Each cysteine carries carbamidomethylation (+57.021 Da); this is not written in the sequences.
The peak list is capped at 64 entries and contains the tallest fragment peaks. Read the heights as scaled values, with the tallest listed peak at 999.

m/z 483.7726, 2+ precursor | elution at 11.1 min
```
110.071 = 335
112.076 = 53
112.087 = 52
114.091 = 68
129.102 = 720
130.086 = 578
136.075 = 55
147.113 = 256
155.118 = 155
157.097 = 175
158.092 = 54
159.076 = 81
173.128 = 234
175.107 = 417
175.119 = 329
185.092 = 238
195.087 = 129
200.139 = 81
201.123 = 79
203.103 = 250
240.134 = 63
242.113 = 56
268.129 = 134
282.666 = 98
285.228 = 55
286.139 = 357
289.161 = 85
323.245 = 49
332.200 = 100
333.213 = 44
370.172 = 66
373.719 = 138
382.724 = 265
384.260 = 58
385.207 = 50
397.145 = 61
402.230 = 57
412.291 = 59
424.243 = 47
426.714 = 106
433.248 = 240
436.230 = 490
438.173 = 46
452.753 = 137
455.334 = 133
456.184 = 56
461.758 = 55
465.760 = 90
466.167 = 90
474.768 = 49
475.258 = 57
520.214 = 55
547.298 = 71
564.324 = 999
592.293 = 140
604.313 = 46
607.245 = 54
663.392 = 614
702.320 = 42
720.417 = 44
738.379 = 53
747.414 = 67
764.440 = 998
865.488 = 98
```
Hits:
- TTTVKFNR (0.99)
PTMs: none; Formula: C42H71N13O13; Bonds covered: 7 of 7; From protein: Programmed cell death protein 5 (PDCD5, O14737); Location: 106-113; Species: Homo sapiens
Assignments: 112.09: imm R-NH3 | 158.09: y1-NH3 | 173.13: internal-TV-CO | 175.11: a2 | 175.12: y1 | 185.09: b2-H2O | 201.12: internal-TV | 203.10: b2 | 282.67: y4^2 | 286.14: b3-H2O | 289.16: y2 | 332.20: y5^2 | 373.72: y6-H2O^2 | 382.72: y6^2 | 385.21: b4-H2O | 424.24: y7-H2O^2 | 433.25: y7^2 | 436.23: y3 | 474.77: prec-H2O^2 | 475.26: prec-NH3^2 | 547.30: y4-NH3 | 564.32: y4 | 663.39: y5 | 747.41: y6-NH3 | 764.44: y6 | 865.49: y7

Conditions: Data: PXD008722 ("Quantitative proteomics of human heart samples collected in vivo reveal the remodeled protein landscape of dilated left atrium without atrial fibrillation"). Taxonomy: Homo sapiens. Digestion was done with trypsin. The fragmentation method was HCD, and the measurements were made on Q Exactive.